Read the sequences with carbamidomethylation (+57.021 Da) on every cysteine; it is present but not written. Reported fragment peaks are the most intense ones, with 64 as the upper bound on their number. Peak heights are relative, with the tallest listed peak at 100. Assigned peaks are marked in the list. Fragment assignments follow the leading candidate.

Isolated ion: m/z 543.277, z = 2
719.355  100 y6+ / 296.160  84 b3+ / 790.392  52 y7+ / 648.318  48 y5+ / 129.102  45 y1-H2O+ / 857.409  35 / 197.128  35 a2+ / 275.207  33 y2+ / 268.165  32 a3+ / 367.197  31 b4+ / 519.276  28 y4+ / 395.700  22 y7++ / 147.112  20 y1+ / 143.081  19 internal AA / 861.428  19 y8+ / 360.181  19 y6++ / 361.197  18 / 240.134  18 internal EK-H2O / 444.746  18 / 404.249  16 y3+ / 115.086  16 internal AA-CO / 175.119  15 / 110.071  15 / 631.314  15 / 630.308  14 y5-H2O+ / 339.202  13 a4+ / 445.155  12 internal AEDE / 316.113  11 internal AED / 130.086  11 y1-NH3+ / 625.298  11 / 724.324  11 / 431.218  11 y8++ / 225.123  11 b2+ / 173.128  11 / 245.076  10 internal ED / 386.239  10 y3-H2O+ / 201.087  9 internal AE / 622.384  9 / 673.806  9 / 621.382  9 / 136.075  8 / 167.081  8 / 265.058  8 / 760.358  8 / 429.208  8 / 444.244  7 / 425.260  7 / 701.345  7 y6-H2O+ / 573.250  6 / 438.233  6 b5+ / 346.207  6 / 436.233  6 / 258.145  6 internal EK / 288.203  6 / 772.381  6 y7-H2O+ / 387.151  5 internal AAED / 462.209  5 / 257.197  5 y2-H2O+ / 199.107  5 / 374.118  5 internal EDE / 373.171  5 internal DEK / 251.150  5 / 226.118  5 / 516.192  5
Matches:
1) [Gln->pyro-Glu]-QLAAAEDEKK | 0.99
Calculated mass: 1084.5401 Da; Explained intensity: 74%; Bond coverage: 8 of 9; Neutral mass: 1084.539 Da; Residues the ladder does not order: Q1-L2

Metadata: The sample is from Homo sapiens. Conditions of this sample: clinical group: histologically normal; time: adult; material: B cells; extract: basic reversed-phase peptide fractionation; method: basic reversed-phase fractionation, LTQ Orbitrap Elite; fraction: 11. The peptides come from proteins digested with trypsin. The fragments were produced by HCD.